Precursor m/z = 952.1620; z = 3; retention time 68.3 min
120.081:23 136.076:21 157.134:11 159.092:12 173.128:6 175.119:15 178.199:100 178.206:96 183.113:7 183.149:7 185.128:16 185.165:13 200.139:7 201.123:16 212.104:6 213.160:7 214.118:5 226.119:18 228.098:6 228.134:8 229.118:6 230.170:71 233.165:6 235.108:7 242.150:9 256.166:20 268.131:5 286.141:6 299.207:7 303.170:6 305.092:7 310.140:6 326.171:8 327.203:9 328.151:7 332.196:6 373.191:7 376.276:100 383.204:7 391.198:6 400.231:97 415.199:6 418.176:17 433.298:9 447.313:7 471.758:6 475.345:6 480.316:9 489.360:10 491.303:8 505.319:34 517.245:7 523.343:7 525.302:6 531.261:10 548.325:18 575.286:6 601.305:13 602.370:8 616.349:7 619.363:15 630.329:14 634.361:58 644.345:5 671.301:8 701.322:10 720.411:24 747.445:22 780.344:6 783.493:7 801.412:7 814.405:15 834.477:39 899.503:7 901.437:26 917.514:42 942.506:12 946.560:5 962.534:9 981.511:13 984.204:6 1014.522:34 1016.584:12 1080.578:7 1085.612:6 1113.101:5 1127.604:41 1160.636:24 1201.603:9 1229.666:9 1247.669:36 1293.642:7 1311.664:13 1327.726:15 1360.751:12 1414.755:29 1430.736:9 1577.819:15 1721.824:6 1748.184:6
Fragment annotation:
ion	m/z
a2	185.165
b2	213.160
whole tag	230.170
internal C(cam)SG	305.092
b3	373.191
y1	376.276
internal C(cam)SGL	418.176
y2	505.319
b5	517.245
y3-H2O	616.349
b6	630.329
y3	634.361
y4	747.445
y5	834.477
y6-CH4SO	917.514
b9	942.506
y6	981.511
y7-CH4SO	1016.584
y7	1080.578
y9-CH4SO	1160.636
y10-CH4SO	1247.669
y10	1311.664
y11-CH4SO	1360.751
b14	1430.736
Suggested sequence: IVC(cam)SGLLQASSSNLISGSVM(ox)SIEEK(tmt) (confidence 99%)
PTMs: carbamidomethylation on C3, oxidation on M20 and a TMT 6/10/11-plex tag on K25
Molecular formula: C117[13C]4H209N30[15N]O43S2
Theoretical neutral mass: 2853.4667 Da
Precursor mass error: -0.9 ppm
Protein's organism: Mus musculus
Observed mass: 2853.464 Da
Order not shown by the fragments: I1-V2, S4-G5, L7-A9, S10-L14, S16-S18

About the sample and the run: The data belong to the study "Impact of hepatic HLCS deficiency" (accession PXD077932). The sample was sourced from Mus musculus. The sample: run type: fraction series; material: liver; genotype: Hlcs floxed; time: 24 h fasted; tmt mix: eGFP-injected control and iCre-injected Hlcs liver knockout; fraction: 4. Proteins were proteolysed with trypsin. The spectra come from Orbitrap Fusion Lumos, and fragmentation was by HCD.